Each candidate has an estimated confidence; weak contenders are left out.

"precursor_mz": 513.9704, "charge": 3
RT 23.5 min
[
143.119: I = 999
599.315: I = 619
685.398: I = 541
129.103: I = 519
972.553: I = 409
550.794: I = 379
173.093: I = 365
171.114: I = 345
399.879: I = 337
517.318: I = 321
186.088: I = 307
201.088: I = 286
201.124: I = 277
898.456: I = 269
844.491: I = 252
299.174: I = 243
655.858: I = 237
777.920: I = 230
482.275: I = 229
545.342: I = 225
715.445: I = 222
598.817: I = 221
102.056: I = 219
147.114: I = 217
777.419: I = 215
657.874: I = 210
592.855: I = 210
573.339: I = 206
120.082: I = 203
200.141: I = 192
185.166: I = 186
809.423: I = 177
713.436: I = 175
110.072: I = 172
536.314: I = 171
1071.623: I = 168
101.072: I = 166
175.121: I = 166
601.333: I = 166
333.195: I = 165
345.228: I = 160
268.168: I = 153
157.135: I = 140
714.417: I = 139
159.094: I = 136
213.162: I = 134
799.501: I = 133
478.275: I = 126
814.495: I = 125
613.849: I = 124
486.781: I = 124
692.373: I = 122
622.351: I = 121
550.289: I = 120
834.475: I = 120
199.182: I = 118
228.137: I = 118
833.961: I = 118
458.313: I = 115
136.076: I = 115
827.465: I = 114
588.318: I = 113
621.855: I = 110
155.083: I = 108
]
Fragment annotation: 147.114 -> y1, 545.342 -> y4, 715.445 -> y6, 844.491 -> y7, 972.553 -> y8, 486.781 -> y8++, 1071.623 -> y9, 536.314 -> y9++, 592.855 -> y10++, 685.398 -> y12++, 171.114 -> b2, 228.137 -> b3, 129.103 -> y1-H2O, 827.465 -> y7-NH3, 143.119 -> a2, 200.141 -> a3, 299.174 -> int. GQL, 101.072 -> imm Q, 102.056 -> imm E
Sequences that fit:
1) AVGQLVQEGLLERK (0.99)
Modifications: none | Monoisotopic mass: 1538.8780 Da | Explained intensity: 38% | Backbone bonds with an ion: 9 of 13 | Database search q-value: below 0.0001 | Organism: Acididesulfobacillus acetoxydans | Residues the ladder does not order: A1-V2, G9-L10, L11-R13

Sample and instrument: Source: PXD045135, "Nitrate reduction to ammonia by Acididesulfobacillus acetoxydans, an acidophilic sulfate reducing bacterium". Organism: Acididesulfobacillus acetoxydans. The sample: strain: DSM 29876; material: cells; medium: anoxic basal medium with glycerol and yeast extract; time: mid-exponential phase; treatment: nitrate as electron acceptor (20 mM nitrate). Protein digestion was performed with trypsin. Peptides were fragmented with HCD and the spectra were recorded on Orbitrap Exploris 480.